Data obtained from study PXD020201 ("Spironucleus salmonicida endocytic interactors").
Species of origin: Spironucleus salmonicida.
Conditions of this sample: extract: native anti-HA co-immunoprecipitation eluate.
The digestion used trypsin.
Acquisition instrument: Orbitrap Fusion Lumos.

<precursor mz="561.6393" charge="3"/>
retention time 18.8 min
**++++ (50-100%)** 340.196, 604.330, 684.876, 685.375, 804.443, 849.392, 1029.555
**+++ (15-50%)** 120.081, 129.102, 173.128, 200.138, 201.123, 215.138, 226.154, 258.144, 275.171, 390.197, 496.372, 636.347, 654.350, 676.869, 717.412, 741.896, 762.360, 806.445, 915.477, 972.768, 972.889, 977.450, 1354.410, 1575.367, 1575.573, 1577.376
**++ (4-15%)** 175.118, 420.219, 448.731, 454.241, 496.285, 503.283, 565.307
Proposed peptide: LSNPKNPQSLTIDQK
Estimated confidence: 0.99
Next best: nothing close
Elemental formula: C72H123N21O25
Bond coverage: 10 of 14
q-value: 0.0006
Protein match: Dynein heavy chain (SS50377_14661, V6LX80)
Protein positions: 4571-4585
Order not fixed by the main ion series: L1-S2, K5-N6, P7-Q8, Q14-K15
Assignments:
129.102,y1-H2O
173.128,a2
201.123,b2
215.138,int. LT
226.154,int. PK
258.144,y2-NH3
275.171,y2
340.196,int. NPK
390.197,y3
454.241,int. NPKN
503.283,y4
565.307,int. PKNPQ
604.330,y5
636.347,y11++
654.350,b6
684.876,y12++
685.375,y12++ isotope
717.412,y6
741.896,y13++
804.443,y7
915.477,y8-NH3
1029.555,y9